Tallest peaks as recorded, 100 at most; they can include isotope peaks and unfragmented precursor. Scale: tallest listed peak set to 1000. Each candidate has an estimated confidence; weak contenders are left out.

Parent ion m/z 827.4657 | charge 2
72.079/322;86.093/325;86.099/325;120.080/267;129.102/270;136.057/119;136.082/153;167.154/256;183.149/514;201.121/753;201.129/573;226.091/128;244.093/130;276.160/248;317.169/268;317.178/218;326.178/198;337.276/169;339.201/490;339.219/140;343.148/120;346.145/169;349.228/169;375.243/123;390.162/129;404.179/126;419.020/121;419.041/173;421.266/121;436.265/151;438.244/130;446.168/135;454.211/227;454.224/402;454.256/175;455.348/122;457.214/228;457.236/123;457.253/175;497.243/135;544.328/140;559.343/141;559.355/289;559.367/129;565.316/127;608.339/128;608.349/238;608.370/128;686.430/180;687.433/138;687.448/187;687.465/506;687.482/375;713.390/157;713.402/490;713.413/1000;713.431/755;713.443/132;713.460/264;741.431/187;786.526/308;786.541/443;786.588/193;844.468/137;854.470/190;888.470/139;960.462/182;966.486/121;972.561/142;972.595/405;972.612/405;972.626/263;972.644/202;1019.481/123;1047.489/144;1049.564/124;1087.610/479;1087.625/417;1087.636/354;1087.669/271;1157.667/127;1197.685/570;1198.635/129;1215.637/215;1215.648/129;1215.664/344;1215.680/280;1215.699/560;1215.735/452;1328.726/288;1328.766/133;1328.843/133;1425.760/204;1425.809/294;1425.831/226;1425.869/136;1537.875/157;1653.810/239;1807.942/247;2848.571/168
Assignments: y5+ (559.36) | y6+ (687.45) | y7+ (786.53) | y8+ (972.60) | y9+ (1087.63) | y10+ (1215.68) | y10++ (608.35) | y11+ (1328.77) | y12+ (1425.83) | y12++ (713.41) | y10-H2O+ (1197.69) | a2+ (201.12) | internal-PIQ (339.20) | immonium V (72.08)
Proposed peptides:
#1 DLPIQDWVKLAVTR (0.90)
Chemical formula: C76H124N20O21
Theoretical neutral mass: 1652.9250 Da
Measured neutral mass: 1652.917 Da

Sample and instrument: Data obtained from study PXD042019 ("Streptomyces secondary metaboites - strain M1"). This one is from Streptomyces globisporus. Sample details: strain: M1 (rhizosphere isolate); material: mycelium (intracellular proteins); time: 3 days; extract: tryptic/Lys-C peptides of TCA-precipitated protein. The protease here was trypsin. The experiment used TripleTOF 5600 as its mass spectrometer.